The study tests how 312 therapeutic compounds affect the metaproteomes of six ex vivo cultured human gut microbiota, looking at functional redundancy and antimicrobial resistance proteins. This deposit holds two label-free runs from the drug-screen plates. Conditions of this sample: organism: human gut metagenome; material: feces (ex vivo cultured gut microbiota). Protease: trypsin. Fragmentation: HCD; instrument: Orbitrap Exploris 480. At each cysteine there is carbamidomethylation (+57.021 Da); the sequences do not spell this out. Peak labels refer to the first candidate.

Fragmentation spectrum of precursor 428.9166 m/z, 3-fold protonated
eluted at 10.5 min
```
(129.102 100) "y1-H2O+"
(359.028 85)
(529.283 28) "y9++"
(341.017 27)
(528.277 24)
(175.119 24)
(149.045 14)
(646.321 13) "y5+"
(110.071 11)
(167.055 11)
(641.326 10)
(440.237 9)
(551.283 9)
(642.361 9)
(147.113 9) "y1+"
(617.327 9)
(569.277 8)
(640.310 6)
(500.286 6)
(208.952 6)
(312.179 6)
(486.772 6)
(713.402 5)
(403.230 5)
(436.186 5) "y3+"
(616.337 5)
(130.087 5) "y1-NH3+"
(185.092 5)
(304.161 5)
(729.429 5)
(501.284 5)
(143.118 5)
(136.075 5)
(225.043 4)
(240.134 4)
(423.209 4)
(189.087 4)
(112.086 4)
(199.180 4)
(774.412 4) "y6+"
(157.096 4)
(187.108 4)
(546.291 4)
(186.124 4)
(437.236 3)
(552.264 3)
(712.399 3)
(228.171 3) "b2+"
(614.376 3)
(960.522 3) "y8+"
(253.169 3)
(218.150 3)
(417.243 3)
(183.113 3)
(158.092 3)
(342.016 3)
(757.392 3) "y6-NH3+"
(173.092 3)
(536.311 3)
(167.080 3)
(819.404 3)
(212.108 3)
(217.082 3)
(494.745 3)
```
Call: VKPSVKPICEK
Certainty: 90%
Mass error: +0.6 ppm; Cleavages seen: 6 of 10; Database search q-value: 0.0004